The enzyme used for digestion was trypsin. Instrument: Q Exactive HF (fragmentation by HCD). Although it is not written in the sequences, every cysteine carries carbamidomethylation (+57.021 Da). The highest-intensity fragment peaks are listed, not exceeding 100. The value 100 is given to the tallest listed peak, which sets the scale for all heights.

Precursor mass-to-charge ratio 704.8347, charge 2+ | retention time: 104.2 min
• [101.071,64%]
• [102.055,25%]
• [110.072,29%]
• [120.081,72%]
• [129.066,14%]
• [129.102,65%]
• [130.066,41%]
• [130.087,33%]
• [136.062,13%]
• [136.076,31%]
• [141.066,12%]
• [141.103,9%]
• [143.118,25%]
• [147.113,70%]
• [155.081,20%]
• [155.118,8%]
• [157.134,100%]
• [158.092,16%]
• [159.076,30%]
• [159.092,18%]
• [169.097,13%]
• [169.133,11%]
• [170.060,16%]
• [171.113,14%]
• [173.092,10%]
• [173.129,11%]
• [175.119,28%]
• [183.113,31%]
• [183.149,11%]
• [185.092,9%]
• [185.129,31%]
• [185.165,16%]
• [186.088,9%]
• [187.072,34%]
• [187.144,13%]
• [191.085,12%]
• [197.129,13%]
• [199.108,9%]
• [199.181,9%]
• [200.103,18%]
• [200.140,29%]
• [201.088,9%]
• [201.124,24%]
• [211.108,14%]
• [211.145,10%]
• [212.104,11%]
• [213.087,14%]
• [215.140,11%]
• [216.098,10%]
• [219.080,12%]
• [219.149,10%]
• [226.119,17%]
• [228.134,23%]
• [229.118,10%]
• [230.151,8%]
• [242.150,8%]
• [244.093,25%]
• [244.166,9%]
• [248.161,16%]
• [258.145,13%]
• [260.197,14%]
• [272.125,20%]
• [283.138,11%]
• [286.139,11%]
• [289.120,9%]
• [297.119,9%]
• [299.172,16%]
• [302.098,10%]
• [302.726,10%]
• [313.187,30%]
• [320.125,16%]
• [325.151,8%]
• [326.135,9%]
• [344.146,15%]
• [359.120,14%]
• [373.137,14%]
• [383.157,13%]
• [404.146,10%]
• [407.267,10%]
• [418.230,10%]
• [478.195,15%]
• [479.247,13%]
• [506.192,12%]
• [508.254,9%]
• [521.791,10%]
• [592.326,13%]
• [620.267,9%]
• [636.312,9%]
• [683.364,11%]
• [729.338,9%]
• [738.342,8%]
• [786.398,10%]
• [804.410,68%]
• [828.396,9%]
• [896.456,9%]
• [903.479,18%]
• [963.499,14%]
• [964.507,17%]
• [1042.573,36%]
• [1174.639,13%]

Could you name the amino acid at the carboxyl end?
Lysine [K].

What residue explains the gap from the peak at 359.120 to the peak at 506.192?
It works out to 147.072, which fits phenylalanine (F) (residue mass 147.068).

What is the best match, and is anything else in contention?
DADGFVPDLSGSTK
Confidence: high

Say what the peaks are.
m/z 120.081: F immonium
m/z 129.102: y1-H2O
m/z 130.087: y1-NH3
m/z 147.113: y1
m/z 159.076: a2
m/z 187.072: b2
m/z 230.151: y2-H2O
m/z 244.093: int. ADG
m/z 248.161: y2
m/z 258.145: int. LSG
m/z 302.098: b3
m/z 320.125: int. DGF
m/z 359.120: b4
m/z 478.195: a5
m/z 479.247: y5
m/z 506.192: b5
m/z 592.326: y6
m/z 786.398: y8-H2O
m/z 804.410: y8
m/z 903.479: y9

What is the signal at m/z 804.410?
The annotation at m/z 804.410 is y8, which stands for the last 8 residues (PDLSGSTK), charge 1+.